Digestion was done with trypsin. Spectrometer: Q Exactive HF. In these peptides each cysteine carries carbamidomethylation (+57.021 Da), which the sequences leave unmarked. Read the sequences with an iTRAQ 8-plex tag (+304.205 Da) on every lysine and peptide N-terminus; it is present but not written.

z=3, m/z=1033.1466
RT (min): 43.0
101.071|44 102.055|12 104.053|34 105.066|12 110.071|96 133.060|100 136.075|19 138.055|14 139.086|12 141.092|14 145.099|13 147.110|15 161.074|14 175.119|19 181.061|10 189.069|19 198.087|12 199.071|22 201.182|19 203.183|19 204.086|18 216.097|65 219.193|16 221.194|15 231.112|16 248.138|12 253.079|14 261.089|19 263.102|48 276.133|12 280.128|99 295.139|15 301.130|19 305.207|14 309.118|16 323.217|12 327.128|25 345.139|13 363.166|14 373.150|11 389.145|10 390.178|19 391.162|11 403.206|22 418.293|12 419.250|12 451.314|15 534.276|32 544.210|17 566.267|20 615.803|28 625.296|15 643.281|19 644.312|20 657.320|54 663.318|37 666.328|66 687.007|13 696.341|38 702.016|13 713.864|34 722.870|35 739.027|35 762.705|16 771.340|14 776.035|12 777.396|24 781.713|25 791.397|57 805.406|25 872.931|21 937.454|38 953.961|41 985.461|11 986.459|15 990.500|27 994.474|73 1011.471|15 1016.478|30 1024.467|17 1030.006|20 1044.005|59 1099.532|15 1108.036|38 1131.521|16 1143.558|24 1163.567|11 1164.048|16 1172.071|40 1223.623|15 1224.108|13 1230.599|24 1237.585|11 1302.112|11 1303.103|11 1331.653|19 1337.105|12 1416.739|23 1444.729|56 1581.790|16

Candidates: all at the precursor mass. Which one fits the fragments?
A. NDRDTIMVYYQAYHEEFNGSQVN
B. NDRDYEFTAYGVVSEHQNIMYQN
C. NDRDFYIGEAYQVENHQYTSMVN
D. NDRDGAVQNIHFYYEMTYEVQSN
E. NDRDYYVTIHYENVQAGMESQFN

E, which is NDRDYYVTIHYENVQAGMESQFN. b and y ions with a match: 5 for A, 5 for B, 6 for C, 5 for D and 25 for E.

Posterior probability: 99%
Fragment annotation: 101.07 immonium Q | 102.06 immonium E | 104.05 immonium M | 110.07 immonium H | 133.06 y1+ | 136.08 immonium Y | 161.07 internal GM-CO | 189.07 internal GM | 198.09 internal SQ-H2O | 216.10 internal SQ | 248.14 internal QF-CO | 261.09 internal ME | 263.10 y2-NH3+ | 276.13 internal QF | 280.13 y2+ | 301.13 internal HY | 327.13 internal ESQ-H2O | 345.14 internal ESQ | 363.17 internal SQF | 389.15 internal AGME | 390.18 y3-H2O+ | 391.16 y3-NH3+ | 403.21 b4++ | 419.25 b1+ | 534.28 b2+ | 544.21 internal HYEN | 566.27 b6++ | 615.80 b7++ | 657.32 b8-H2O++ | 666.33 b8++ | 713.86 b9-H2O++ | 722.87 b9++ | 791.40 b10++ | 805.41 b4+ | 872.93 b11++ | 937.45 b12++ | 985.46 b13-H2O++ | 994.47 b13++ | 1044.01 b14++ | 1099.53 b15-NH3++ | 1108.04 b15++ | 1131.52 b6+ | 1143.56 b16++ | 1172.07 b17++ | 1230.60 b7+ | 1237.59 b18++ | 1302.11 b19++ | 1331.65 b8+ | 1337.11 b20-NH3++ | 1416.74 a9+ | 1444.73 b9+ | 1581.79 b10+